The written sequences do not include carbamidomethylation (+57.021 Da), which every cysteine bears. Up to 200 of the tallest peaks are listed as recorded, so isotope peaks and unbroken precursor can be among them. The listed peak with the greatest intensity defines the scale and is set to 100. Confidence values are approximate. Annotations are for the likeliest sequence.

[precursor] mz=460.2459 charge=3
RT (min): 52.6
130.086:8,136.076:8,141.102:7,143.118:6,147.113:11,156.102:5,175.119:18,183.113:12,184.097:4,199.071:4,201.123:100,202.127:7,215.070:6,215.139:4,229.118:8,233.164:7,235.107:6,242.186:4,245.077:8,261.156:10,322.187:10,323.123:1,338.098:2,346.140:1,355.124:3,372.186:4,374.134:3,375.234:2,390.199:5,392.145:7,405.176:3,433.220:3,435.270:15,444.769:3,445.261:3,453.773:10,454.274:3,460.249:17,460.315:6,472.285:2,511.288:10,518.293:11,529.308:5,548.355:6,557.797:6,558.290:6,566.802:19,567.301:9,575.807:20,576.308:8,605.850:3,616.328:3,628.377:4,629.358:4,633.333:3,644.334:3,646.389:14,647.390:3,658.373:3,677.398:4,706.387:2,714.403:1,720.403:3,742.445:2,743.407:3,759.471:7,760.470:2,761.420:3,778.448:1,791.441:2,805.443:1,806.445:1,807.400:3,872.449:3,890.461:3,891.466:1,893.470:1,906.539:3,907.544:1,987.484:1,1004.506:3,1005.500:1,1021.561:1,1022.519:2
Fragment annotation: 147.11 -> y1, 261.16 -> y2, 390.20 -> y3, 518.29 -> y4, 646.39 -> y5, 759.47 -> y6, 906.54 -> y7, 453.77 -> y7++, 1021.56 -> y8, 511.29 -> y8++, 575.81 -> y9++, 229.12 -> b2, 130.09 -> y1-NH3, 372.19 -> y3-H2O, 628.38 -> y5-H2O, 629.36 -> y5-NH3, 742.45 -> y6-NH3, 444.77 -> y7-H2O++, 445.26 -> y7-NH3++, 566.80 -> y9-H2O++, 201.12 -> a2, 242.19 -> int(LK), 245.08 -> int(Q(deam)N(deam)), 392.15 -> int(Q(deam)N(deam)F), 202.13 -> a2 isotope, 454.27 -> y7++ isotope, 567.30 -> y9-H2O++ isotope, 576.31 -> y9++ isotope, 647.39 -> y5 isotope, 760.47 -> y6 isotope, 907.54 -> y7 isotope
Peptide candidates:
#1 DLQ(deam)N(deam)FLKKENK	firm
Mods: deamidation on Q3 and deamidation on N4
Calculated monoisotopic mass: 1377.7140 Da
Precursor mass error: +1.4 ppm
Cleavages seen: 9 of 10
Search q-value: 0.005
Neutral mass: 1377.716 Da
Residues whose order the peaks leave open: D1-L2

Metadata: The sample: organism: Homo sapiens (ancient); material: dental calculus; extract: demineralized, SP3 protein extraction. The proteins underwent trypsin digestion. Instrument used: Q Exactive.